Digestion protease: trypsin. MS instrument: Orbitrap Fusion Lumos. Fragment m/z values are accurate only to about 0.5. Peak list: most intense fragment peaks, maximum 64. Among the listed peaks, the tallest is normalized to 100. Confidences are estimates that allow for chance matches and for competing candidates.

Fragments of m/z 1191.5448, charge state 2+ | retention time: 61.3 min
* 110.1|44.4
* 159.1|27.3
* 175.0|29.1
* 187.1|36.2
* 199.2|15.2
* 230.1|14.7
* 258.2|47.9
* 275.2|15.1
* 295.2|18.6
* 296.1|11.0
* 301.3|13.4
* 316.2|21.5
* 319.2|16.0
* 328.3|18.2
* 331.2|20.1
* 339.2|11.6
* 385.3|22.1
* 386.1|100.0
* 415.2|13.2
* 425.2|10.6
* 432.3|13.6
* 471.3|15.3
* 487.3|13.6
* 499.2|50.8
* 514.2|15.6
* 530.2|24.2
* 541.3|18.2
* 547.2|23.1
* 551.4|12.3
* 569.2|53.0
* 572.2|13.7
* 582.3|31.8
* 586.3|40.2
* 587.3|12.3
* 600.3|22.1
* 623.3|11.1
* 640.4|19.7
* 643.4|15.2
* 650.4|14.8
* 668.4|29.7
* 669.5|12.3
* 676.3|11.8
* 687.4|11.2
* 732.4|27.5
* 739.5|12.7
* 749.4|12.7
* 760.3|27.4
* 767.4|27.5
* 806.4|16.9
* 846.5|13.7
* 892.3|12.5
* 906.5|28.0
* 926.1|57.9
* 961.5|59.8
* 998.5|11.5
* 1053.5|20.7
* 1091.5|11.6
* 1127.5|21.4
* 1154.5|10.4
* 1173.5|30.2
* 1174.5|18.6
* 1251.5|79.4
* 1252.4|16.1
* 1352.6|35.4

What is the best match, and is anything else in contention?
#1 SVESEPC(+57.02)QITPTFTEESEGVR, probability 99%

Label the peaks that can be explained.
{"1251.5": "y11", "926.1": "y16^2", "187.1": "b2", "1352.6": "y12", "175.0": "y1", "906.5": "y8", "159.1": "a2", "530.2": "y5-NH3", "547.2": "y5", "316.2": "b3", "1053.5": "y9", "331.2": "y3", "1252.4": "y11+i", "514.2": "b5-H2O", "676.3": "y6", "1154.5": "y10"}

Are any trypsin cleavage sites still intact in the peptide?
Zero missed sites.

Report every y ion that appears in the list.
y1, y3, y5, y6, y8, y9, y10, y11, y12 and y16.

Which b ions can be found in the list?
b2 and b3.

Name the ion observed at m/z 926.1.
The peak at m/z 926.1 is assigned to y16^2, which represents the last 16 residues (PCQITPTFTEESEGVR), charge 2+.